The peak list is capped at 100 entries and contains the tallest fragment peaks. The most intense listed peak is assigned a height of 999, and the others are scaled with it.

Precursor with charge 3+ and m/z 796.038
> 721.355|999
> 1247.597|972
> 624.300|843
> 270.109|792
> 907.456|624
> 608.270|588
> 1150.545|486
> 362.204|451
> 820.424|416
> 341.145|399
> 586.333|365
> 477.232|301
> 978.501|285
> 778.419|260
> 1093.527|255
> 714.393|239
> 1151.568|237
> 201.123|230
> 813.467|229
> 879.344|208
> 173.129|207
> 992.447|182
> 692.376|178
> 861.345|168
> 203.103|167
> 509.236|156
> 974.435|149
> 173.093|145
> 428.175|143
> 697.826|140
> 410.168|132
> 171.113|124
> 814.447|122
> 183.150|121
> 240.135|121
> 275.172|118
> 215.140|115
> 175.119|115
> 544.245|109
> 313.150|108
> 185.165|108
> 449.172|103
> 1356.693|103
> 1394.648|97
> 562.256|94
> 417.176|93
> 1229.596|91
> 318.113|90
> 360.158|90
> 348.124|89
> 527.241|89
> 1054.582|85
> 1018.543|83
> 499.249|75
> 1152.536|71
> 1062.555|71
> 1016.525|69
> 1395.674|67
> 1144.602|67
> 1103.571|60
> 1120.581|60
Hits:
1. TTMDLMEGLFPGDASVLMDSGAK: confident
Chemical formula: C101H164N24O36S3
Calculated mass: 2385.0902 Da
Matched intensity: 69%
Backbone bonds with an ion: 15 of 22
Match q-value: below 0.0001
Source protein: Protein Shroom3 (Shroom3, Q9QXN0)
Order not fixed by the main ion series: M3-D4, M6-L9, G21-K23
Ions assigned:
171.11 internal GL
173.09 y4-NH3²⁺
201.12 y2-NH3
203.10 b2
270.11 internal PGD
275.17 y3
318.11 internal MEG
341.15 internal PGDA
348.12 internal TMD
360.16 internal MDL
362.20 y4
417.18 internal FPGD
449.17 b4
477.23 y5
544.25 b5-H2O
562.26 b5
608.27 y6
624.30 y13²⁺
721.36 y7
820.42 y8
861.35 b8-H2O
907.46 y9
974.44 b9-H2O
978.50 y10
992.45 b9
1093.53 y11
1150.55 y12
1229.60 y13-H2O
1247.60 y13

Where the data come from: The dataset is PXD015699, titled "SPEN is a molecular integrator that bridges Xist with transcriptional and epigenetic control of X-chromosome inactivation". Species of origin: Mus musculus. Sample details: material: nuclear extract; extract: GFP-trap immunoprecipitate. The protease used was trypsin. Fragmentation was carried out by HCD, with Q Exactive HF-X as the instrument.